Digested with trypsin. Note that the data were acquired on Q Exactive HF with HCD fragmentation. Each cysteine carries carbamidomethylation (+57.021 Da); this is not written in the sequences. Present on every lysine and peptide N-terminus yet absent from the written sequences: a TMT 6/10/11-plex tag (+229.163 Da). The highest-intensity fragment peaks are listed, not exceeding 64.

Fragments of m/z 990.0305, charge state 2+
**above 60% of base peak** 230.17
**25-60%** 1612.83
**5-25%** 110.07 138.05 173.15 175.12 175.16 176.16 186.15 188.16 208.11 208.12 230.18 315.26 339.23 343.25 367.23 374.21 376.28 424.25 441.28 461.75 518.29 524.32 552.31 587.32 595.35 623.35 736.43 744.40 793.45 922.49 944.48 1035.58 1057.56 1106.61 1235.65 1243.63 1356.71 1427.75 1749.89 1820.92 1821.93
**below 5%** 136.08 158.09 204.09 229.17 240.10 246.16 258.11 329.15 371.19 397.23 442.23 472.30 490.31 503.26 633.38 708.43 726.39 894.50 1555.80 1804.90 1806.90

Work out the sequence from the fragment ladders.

The uncharged mass of the precursor at m/z 990.0305 (2+) is 1978.046 Da.

y fragments, read from the C-terminus, starting with one water and one proton (19.018):
y1 175.12: +156.10 = R
y2 246.16: +71.04 = A
y3 374.21: +128.05 = Q
y4 503.26: +129.05 = E
y6 744.40: +241.14 = a gap that fits L/I + Q (order open)
y8 944.48: +200.08 = a gap that fits A + E (order open)
y9 1057.56: +113.08 = L/I
y ion 1243.63: +186.07 = a gap that fits W, or A + D, or E + G (order open)
y ion 1356.71: +113.08 = L/I
y ion 1427.75: +71.04 = A
y ion 1555.80: +128.05 = Q
y ion 1612.83: +57.03 = G
Interval from the last y ion to the full peptide (MH+): 366.22 = H with the terminal +229.16

b series, N-terminal end first, starting from the mass of a proton (1.007):
b1 367.23: +366.22 = H with the terminal +229.16
b2 424.25: +57.02 = G
b3 552.31: +128.06 = Q
b4 623.35: +71.04 = A
b5 736.43: +113.08 = L/I
b6 793.45: +57.02 = G
b7 922.49: +129.04 = E
b8 1035.58: +113.09 = L/I
b9 1106.61: +71.03 = A
b10 1235.65: +129.04 = E

Partial sequence: HGQALGELAE[gap 241.14]EQAR. Read L as L or I.

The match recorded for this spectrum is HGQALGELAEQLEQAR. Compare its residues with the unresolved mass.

- QL: calculated 241.143, observed 241.14
The whole peptide comes to 1978.043 Da, against 1978.046 measured.

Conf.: 99%
Marked peaks: y1+ (175.12) | y2+ (246.16) | y3+ (374.21) | y4+ (503.26) | y6+ (744.40) | y8+ (944.48) | y9+ (1057.56) | y11+ (1243.63) | y12+ (1356.71) | y13+ (1427.75) | y14+ (1555.80) | y15+ (1612.83) | b1+ (367.23) | b2+ (424.25) | b3+ (552.31) | b4+ (623.35) | b5+ (736.43) | b6+ (793.45) | b7+ (922.49) | b8+ (1035.58) | b8++ (518.29) | b9+ (1106.61) | b10+ (1235.65) | y1-NH3+ (158.09) | y6-H2O+ (726.39) | a1+ (339.23) | a3+ (524.32) | a4+ (595.35) | a5+ (708.43) | a7+ (894.50) | int EQ-H2O (240.10) | int EQ (258.11) | int AEQ (329.15) | int EQL (371.19) | int LAEQ (442.23) | immonium H (110.07) | cleaved tag (230.17)